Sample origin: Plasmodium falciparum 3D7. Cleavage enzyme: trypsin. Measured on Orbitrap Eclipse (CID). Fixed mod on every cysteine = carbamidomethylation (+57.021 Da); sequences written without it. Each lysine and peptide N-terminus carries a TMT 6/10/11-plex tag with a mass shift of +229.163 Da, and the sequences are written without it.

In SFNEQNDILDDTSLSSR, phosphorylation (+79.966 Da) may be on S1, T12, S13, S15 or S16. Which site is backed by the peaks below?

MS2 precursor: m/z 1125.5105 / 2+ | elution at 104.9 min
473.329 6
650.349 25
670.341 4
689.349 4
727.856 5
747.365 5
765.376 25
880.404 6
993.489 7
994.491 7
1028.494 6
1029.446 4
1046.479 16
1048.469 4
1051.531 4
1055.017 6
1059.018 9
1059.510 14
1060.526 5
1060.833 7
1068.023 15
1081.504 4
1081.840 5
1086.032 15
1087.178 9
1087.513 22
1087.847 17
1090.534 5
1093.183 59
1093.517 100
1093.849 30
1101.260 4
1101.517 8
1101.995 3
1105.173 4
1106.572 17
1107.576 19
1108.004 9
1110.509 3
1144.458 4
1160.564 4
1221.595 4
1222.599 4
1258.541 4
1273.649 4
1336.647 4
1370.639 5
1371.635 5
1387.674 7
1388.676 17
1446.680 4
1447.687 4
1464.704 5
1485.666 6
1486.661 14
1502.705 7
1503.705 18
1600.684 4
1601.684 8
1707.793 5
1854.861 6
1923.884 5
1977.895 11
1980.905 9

Localization to S1 is in line with y6 at 650.349, y7 at 765.376 and y10 at 1106.572; localization to T12 is not. S1, not S13, is consistent with y6 at 650.349, y7 at 765.376 and y10 at 1106.572. The observation of y6 at 650.349, y7 at 765.376 and y10 at 1106.572 is consistent with S1 and inconsistent with S15. Result: site S1, S[+79.9663]FNEQNDILDDTSLSSR.

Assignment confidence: 99%
Assignments: 650.349 -> y6, 765.376 -> y7, 1107.576 -> y10 iso1, 1106.572 -> y10, 1046.479 -> b7-98, 1502.705 -> b11-98, 994.491 -> y9 iso1, 1387.674 -> b10-98, 993.489 -> y9, 1485.666 -> b10, 880.404 -> y8, 1371.635 -> b9 iso1, 747.365 -> y7-18, 1370.639 -> b9, 689.349 -> b4-98, 1447.687 -> y13-17 iso1, 1446.680 -> y13-17, 1600.684 -> b11, 1144.458 -> b7, 1222.599 -> y11 iso1, 1221.595 -> y11